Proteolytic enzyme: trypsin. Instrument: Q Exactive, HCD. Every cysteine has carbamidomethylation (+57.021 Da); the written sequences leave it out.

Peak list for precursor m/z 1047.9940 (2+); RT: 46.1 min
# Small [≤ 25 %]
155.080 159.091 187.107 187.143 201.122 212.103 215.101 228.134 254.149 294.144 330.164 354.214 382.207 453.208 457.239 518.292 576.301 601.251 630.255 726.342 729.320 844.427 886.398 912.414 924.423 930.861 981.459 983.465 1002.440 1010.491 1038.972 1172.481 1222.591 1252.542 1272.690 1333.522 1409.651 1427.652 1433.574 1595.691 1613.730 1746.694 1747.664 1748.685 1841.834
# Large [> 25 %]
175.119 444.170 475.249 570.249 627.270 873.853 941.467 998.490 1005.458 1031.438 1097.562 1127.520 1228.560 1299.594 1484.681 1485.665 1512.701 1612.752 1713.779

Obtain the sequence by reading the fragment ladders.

The neutral mass calculated from the precursor m/z 1047.9940 and charge 2+ is 2093.973 Da.

With water plus a proton (19.018) as the starting point, the y ladder from the C-terminus reads:
y1 175.119: +156.101 = R
y3 453.208: +278.089 = possibly D + Y, or F + M, or M + M(+15.99)
y5 627.270: +174.062 = maybe S + S
y6 726.342: +99.072 = V
y7 912.414: +186.072 = W
y8 983.465: +71.051 = A
y10 1127.520: +144.055 = possibly G + S
y11 1228.560: +101.040 = T
y12 1299.594: +71.034 = A
y13 1427.652: +128.058 = Q
y14 1484.681: +57.029 = G
y15 1612.752: +128.071 = Q
The gap from the last y ion to the whole peptide (MH+) is 482.23, which corresponds to a gap (residues unknown)

b ladder, starting at 1.007 for a proton, read from the N-terminus:
b2 155.080: +154.073 = possibly G + P
b3 254.149: +99.069 = V
b4 382.207: +128.058 = Q

b 382.207 plus y 1612.752 differs from the neutral mass plus two protons by 101.03 = T

These singly charged ions give only part of the sequence: [154.073 Da]VQTQGQAT[144.055 Da]AWV[174.062 Da][278.089 Da]R.

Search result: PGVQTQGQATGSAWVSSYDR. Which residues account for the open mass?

154.073 = PG (calculated 154.074)
144.055 = GS (calculated 144.053)
174.062 = SS (calculated 174.064)
278.089 = YD (calculated 278.090)
Peptide mass: 2093.977 Da (calculated).

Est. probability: 99%
Fragment matches: b2 = 155.080 | imm W = 159.091 | y1 = 175.119 | b3 = 254.149 | a4 = 354.214 | b4 = 382.207 | y3 = 453.208 | int(VQTQ) = 457.239 | y5 = 627.270 | y6 = 726.342 | y7 = 912.414 | y8 = 983.465 | y10 = 1127.520 | y11 = 1228.560 | y12 = 1299.594 | y13-H2O = 1409.651 | y13 = 1427.652 | y14 = 1484.681 | y15-NH3 = 1595.691 | y15 = 1612.752 | y16 = 1713.779 | y17 = 1841.834